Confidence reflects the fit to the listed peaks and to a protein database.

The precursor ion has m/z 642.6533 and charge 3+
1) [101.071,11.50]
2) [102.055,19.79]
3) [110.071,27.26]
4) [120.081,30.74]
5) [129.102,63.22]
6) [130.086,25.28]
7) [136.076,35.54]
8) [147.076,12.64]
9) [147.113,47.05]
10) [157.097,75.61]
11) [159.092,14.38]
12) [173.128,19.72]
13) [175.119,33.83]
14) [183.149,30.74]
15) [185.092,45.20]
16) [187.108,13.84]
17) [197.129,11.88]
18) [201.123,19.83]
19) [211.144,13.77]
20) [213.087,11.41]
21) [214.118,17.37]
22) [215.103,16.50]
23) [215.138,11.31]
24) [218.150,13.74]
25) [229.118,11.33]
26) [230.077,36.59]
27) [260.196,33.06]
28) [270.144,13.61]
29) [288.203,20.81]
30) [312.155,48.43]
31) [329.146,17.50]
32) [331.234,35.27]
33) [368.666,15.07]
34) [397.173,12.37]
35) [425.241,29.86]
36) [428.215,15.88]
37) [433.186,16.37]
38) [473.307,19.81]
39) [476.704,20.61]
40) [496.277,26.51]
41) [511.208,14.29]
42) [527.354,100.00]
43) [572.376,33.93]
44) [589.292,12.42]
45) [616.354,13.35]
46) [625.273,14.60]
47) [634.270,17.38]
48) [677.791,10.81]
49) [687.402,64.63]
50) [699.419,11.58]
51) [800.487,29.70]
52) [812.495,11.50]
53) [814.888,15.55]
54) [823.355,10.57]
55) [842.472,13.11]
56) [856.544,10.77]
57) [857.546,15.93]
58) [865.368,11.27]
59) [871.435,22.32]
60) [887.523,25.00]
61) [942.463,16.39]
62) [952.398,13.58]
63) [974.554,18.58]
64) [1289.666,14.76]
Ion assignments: y1+ +K = 147.11; y2+ +L = 260.20; y4+ +NV = 473.31; y5+ +V = 572.38; y6+ +D = 687.40; y7+ +L = 800.49; y8+ +S = 887.52; y9+ +S = 974.55; y12+ +GEE = 1289.67; y15++ +DSH = 814.89; y16++ +L = 871.44; b2+ +SP = 185.09; b8+ = 823.36; b9+ +E = 952.40; b9++ = 476.70; b13++ = 677.79; y1-H2O+ = 129.10; y1-NH3+ = 130.09; a2+ = 157.10; internal-DVN = 329.15; internal-DVNV = 428.22; immonium E = 102.06; immonium H = 110.07
Matches:
- SPLDSHGEESSLDVNVLK - confident
Modifications: none
Chemical formula: C81H132N22O32
Share of listed intensity explained: 44%
Bonds covered: 12 of 17
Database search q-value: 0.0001
Source protein: GRIP and coiled-coil domain-containing protein 1 (GCC1, Q96CN9)
Precursor neutral mass: 1924.938 Da

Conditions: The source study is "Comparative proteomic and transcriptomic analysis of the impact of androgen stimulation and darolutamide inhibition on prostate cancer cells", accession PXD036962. The sample comes from Homo sapiens. VCaP cells lysed in 5% SDS, trypsin digestion (S-trap), high-pH reverse phase fractionation into 6 fractions, 2 h nanoLC-MS/MS on Q Exactive Plus, label-free quantification with MaxQuant. The sample: strain: VCaP; material: prostate cancer cell line. The digestion used trypsin. Which instrument and fragmentation? Q Exactive Plus and HCD.